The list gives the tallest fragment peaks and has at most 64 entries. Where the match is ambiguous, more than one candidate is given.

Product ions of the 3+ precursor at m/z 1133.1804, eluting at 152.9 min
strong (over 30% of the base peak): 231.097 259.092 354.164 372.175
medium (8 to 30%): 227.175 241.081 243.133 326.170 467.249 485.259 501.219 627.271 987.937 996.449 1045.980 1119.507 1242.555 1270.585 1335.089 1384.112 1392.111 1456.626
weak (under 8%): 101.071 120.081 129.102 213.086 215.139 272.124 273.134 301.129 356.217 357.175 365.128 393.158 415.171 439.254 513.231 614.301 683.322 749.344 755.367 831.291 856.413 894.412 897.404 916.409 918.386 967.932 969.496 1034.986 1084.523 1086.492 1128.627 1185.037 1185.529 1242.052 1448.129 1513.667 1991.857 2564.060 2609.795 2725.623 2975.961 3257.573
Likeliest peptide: EEILENWNMFVGSQATNYGEDLTKNHDEL as its M+1 isotope, 90%
Mods: none
Molecular formula: C147H218N38O53S
Calculated monoisotopic mass: 3395.5252 Da
Source protein: Reticulocalbin-1 (RCN1, Q15293)
Protein's organism: Homo sapiens
Precursor neutral mass: 3396.519 Da (M+1 peak)
Fragment matches: 259.092 [b2] | 372.175 [b3] | 354.164 [b3-18] | 231.097 [a2] | 996.449 [y18^2] | 243.133 [y2-18] | 1242.555 [y22^2 13C] | 241.081 [b2-18] | 1119.507 [y20^2] | 1335.089 [y23^2] | 227.175 [int(IL)] | 1456.626 [y25^2] | 627.271 [y5] | 467.249 [b4-18] | 485.259 [b4] | 987.937 [y18-17^2] | 1392.111 [y24^2] | 1045.980 [y19^2] | 1270.585 [y11] | 120.081 [immonium F] | 1185.529 [y21^2 13C] | 393.158 [int(NMF)] | 1084.523 [y9] | 301.129 [int(NW)] | 755.367 [y6] | 101.071 [immonium Q] | 356.217 [int(EIL)] | 856.413 [y7] | 215.139 [int(LT)] | 967.932 [y17^2] | 969.496 [y8] | 1242.052 [y22^2] | 513.231 [y4] | 897.404 [b7-17] | 273.134 [int(NW-28)] | 357.175 [int(LEN)] | 1448.129 [y25-17^2] | 614.301 [b5] | 1185.037 [y21^2] | 415.171 [int(NWN)]

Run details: The sample material stems from Homo sapiens. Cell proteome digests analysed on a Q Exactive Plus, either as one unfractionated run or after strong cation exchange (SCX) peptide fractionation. Tandem mass spectra were obtained by HCD.